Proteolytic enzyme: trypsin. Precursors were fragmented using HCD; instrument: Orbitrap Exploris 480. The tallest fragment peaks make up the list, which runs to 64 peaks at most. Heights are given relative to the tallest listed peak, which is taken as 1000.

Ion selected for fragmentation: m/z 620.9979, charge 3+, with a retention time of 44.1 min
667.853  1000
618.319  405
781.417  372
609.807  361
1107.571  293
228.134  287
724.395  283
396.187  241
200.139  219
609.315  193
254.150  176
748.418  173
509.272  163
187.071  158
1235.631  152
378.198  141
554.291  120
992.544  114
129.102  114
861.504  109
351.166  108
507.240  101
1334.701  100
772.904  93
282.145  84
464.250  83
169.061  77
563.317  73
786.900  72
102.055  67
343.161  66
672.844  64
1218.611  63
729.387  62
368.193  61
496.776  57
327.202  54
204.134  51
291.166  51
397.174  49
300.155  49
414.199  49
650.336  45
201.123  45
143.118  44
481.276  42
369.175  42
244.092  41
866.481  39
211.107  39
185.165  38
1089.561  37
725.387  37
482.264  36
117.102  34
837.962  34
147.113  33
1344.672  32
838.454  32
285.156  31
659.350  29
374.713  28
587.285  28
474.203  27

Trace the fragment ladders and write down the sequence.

Taking the precursor at m/z 620.9979 with its charge of 3+, we get a neutral mass of 1859.972 Da.

For the y series, read from the C-terminus and start from water plus a proton (19.018):
y1 147.113: +128.095 = K
y2 204.134: +57.021 = G
y3 291.166: +87.032 = S
y4 378.198: +87.032 = S
y5 507.240: +129.042 = E
y7 748.418: +241.178 = a gap that may be K + L/I (this step gives no order)
y8 861.504: +113.086 = L/I
y9 992.544: +131.040 = M
y10 1107.571: +115.027 = D
y11 1235.631: +128.060 = Q
y12 1334.701: +99.070 = V
Interval from the last y ion to the full peptide (MH+): 526.28 = a gap that this step does not resolve

Stepping through the b ions from the N-terminus, beginning from a proton (1.007):
b? 187.071: +186.064 = a gap that may be W, or A + D, or E + G (this step gives no order)
b? 300.155: +113.084 = L/I
b? 414.199: +114.044 = N

Across the two ladders, b 414.199 to the complement of y 1334.701: 113.09 = L/I

What the steps support is [186.064 Da]LNLVQDML[241.178 Da]ESSGK; they leave the rest open. Mass does not tell L from I, so L stands for either.

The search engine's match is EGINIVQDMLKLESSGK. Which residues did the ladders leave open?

EG accounts for the 186.064 gap (calc. 186.064).
KL accounts for the 241.178 gap (calc. 241.179).
Peptide mass: 1859.966 Da (calculated).

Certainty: 99%
Identified fragments: 147.11 -> y1 | 204.13 -> y2 | 291.17 -> y3 | 378.20 -> y4 | 507.24 -> y5 | 748.42 -> y7 | 374.71 -> y7++ | 861.50 -> y8 | 992.54 -> y9 | 496.78 -> y9++ | 1107.57 -> y10 | 554.29 -> y10++ | 1235.63 -> y11 | 618.32 -> y11++ | 1334.70 -> y12 | 667.85 -> y12++ | 724.40 -> y13++ | 781.42 -> y14++ | 837.96 -> y15++ | 187.07 -> b2 | 300.16 -> b3 | 414.20 -> b4 | 129.10 -> y1-H2O | 1089.56 -> y10-H2O | 1218.61 -> y11-NH3 | 609.81 -> y11-NH3++ | 772.90 -> y14-NH3++ | 169.06 -> b2-H2O | 282.15 -> b3-H2O | 396.19 -> b4-H2O | 397.17 -> b4-NH3 | 509.27 -> b5-H2O | 102.06 -> a1 | 200.14 -> internal-IN-CO | 228.13 -> internal-IN | 244.09 -> internal-QD | 285.16 -> internal-GIN | 327.20 -> internal-NIV | 343.16 -> internal-VQD | 474.20 -> internal-VQDM